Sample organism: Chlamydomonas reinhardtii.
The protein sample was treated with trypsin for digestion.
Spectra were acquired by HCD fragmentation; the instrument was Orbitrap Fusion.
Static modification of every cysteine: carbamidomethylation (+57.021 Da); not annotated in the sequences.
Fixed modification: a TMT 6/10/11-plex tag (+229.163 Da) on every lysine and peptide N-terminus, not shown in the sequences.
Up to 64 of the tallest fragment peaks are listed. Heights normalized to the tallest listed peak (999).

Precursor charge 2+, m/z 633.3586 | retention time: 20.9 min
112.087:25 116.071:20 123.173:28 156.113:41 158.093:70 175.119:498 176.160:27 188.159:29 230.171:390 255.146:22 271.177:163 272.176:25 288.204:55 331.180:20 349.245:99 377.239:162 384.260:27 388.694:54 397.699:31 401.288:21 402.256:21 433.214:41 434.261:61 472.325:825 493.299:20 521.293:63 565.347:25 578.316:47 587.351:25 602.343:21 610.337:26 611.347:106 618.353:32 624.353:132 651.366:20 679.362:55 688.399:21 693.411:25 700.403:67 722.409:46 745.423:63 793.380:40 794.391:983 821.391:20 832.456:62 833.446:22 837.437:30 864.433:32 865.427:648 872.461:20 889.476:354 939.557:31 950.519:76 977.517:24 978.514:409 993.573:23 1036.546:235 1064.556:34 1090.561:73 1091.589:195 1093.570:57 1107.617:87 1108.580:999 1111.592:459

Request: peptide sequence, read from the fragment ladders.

Precursor m/z = 633.3586, charge = 2+, neutral mass = 1264.703 Da.

Take water plus a proton (19.018) as the start and read the y series from the C-terminus:
y1 175.119: +156.101 = R
y2 288.204: +113.085 = L/I
y3 401.288: +113.084 = L/I
y4 472.325: +71.037 = A
y5 587.351: +115.026 = D
y6 688.399: +101.048 = T
y7 745.423: +57.024 = G
y8 832.456: +87.033 = S
y9 889.476: +57.020 = G
From the final y ion to the whole peptide (MH+): 376.23 = F with the terminal +229.16

With a proton (1.007) as the starting point, the b ladder from the N-terminus reads:
b1 377.239: +376.232 = F with the terminal +229.16
b2 434.261: +57.022 = G
b3 521.293: +87.032 = S
b4 578.316: +57.023 = G
b5 679.362: +101.046 = T
b6 794.391: +115.029 = D
b7 865.427: +71.036 = A
b8 978.514: +113.087 = L/I
b9 1091.589: +113.075 = L/I
MH+ less water exceeds the last b ion by 156.11, corresponding to R

FGSGTDAILR, calculated mass 1264.698 Da, is the peptide that was matched. These steps cannot tell L from I.

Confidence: high, 99%
Fragment assignments:
* 175.119 = y1
* 288.204 = y2
* 401.288 = y3
* 472.325 = y4
* 587.351 = y5
* 688.399 = y6
* 745.423 = y7
* 832.456 = y8
* 889.476 = y9
* 377.239 = b1
* 434.261 = b2
* 521.293 = b3
* 578.316 = b4
* 679.362 = b5
* 794.391 = b6
* 865.427 = b7
* 978.514 = b8
* 1091.589 = b9
* 158.093 = y1-NH3
* 271.177 = y2-NH3
* 384.260 = y3-NH3
* 349.245 = a1
* 493.299 = a3
* 651.366 = a5
* 837.437 = a7
* 950.519 = a8
* 624.353 = precursor-H2O^2+
* 112.087 = imm R-NH3
* 230.171 = cleaved tag